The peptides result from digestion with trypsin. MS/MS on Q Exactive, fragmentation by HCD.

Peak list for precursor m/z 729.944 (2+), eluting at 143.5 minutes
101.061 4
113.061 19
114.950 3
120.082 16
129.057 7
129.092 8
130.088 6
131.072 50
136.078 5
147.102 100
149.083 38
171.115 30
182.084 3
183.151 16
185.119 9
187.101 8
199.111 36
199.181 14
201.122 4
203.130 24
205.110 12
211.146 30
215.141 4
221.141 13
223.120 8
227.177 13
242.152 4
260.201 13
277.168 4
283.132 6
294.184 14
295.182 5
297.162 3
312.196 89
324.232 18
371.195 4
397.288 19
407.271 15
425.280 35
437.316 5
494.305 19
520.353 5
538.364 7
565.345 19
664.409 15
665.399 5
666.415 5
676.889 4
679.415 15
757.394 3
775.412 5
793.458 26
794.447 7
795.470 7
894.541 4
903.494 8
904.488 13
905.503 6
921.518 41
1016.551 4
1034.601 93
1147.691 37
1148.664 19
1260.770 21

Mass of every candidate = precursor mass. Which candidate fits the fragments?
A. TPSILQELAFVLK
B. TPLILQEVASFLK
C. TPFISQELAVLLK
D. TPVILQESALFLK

Choose B, TPLILQEVASFLK.

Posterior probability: 99%
Fragment assignments: {"260.201": "y2 +LK", "407.271": "y3 +F", "494.305": "y4 +S", "565.345": "y5 +A", "664.409": "y6 +V", "793.458": "y7 +E", "921.518": "y8 +Q", "1034.601": "y9 +L", "1147.691": "y10 +I", "1260.770": "y11 +L", "679.415": "y12++ +P", "199.111": "b2 +TP", "312.196": "b3 +L", "425.280": "b4 +I", "538.364": "b5 +L", "795.470": "b7 +QE", "894.541": "b8 +V", "130.088": "y1-NH3", "903.494": "y8-H2O", "904.488": "y8-NH3", "294.184": "b3-H2O", "520.353": "b5-H2O", "171.115": "a2", "397.288": "a4", "183.151": "internal PL-CO", "199.181": "internal LI-CO", "211.146": "internal PL", "227.177": "internal LI", "242.152": "internal LQ", "324.232": "internal PLI", "371.195": "internal LQE", "437.316": "internal PLIL", "120.082": "imm F"}